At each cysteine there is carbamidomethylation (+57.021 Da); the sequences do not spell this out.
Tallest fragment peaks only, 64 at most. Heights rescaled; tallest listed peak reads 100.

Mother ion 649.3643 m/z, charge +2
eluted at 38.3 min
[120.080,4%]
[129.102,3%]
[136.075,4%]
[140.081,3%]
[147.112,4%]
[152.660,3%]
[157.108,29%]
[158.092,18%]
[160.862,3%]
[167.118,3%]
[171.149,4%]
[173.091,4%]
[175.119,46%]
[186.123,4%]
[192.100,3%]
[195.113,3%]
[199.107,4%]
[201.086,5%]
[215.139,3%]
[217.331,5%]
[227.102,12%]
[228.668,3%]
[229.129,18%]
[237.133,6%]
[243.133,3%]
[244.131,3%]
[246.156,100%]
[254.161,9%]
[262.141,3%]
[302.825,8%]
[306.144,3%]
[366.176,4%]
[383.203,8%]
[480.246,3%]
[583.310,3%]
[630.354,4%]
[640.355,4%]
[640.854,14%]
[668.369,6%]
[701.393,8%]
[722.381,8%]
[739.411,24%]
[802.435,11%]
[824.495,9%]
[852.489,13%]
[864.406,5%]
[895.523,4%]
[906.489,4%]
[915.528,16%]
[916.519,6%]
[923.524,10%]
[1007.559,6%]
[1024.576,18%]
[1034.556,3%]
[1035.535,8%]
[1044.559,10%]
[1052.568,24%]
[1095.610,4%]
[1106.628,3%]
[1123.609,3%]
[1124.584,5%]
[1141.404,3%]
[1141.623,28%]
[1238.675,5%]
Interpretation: RPEITAAIAEAR 0.99
Formula: C55H96N18O18
Monoisotopic mass: 1296.7150 Da
Precursor error: -0.7 ppm
Bonds covered: 11 of 11
Taxon: Proteus mirabilis
Measured neutral mass: 1296.714 Da
Peak labels: y1+ +R at 175.119, y2+ +A at 246.156, y6+ at 630.354, y7+ +A at 701.393, y8+ +T at 802.435, y9+ +I at 915.528, y10+ +E at 1044.559, y11+ +P at 1141.623, b2+ +RP at 254.161, b3+ +E at 383.203, b6+ +ITA at 668.369, b7+ +A at 739.411, b8+ +I at 852.489, b9+ +A at 923.524, b10+ +E at 1052.568, b11+ +A at 1123.609, y1-H2O+ at 157.108, y1-NH3+ at 158.092, y2-NH3+ at 229.129, y11-NH3+ at 1124.584, b2-NH3+ at 237.133, b3-NH3+ at 366.176, b7-NH3+ at 722.381, b9-NH3+ at 906.489, b10-H2O+ at 1034.556, b10-NH3+ at 1035.535, a8+ at 824.495, a10+ at 1024.576, a11+ at 1095.610, prec-H2O++ at 640.355, prec-NH3++ at 640.854, internal TA at 173.091, internal PE-CO at 199.107, internal AE at 201.086, internal IT at 215.139, internal PE at 227.102, internal EI at 243.133, internal TAA at 244.131, internal PEITAA at 583.310

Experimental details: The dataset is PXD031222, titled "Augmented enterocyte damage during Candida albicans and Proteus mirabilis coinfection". The study's record names Candida albicans and Proteus mirabilis HI4320. Sample conditions: strain: HI4320; medium: KBM cell culture medium; treatment: none (unconditioned medium); time: 5 h. Digestion protease: trypsin. Measured on Q Exactive HF.